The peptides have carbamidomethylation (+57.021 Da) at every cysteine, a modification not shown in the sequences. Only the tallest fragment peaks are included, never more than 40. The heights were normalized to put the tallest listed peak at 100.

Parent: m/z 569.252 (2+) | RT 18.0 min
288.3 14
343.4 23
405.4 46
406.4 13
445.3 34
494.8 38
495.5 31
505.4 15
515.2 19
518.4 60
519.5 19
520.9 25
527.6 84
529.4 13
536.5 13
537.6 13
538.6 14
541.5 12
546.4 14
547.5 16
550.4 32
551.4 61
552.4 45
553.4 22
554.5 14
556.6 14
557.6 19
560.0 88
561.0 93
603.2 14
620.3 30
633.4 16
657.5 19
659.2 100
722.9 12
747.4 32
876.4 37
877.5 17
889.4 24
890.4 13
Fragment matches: 405.4: y3, 518.4: y4, 633.4: y5, 747.4: y6, 876.4: y7, 620.3: b5, 889.4: b7, 445.3: b7++, 494.8: b8++, 603.2: b5-NH3, 560.0: precursor-H2O++, 406.4: y3 13C, 519.5: y4 13C, 877.5: y7 13C, 890.4: b7 13C
Peptide call: CTENDIRVM (prob. 99%)
Chemical formula: C44H76N14O17S2; Calculated mass: 1136.4954 Da; Explained intensity: 39%; Cleavages seen: 7 of 8; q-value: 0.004; Source protein: CUGBP Elav-like family member 1 (CELF1, Q92879); Residues: 119-127; Species: Homo sapiens

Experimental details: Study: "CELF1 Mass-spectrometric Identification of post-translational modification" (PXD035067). The sample is from Homo sapiens. Conditions of this sample: strain: MCF-10A; material: cells, GFP-CELF1 immunoprecipitate gel band; genotype: overexpression of GFP-tagged wild-type CELF1; extract: trypsin digest. Enzyme used for proteolysis: trypsin. Which instrument and fragmentation? Orbitrap Fusion Lumos and CID. Fragment masses are of low resolution, good to about 0.5 m/z.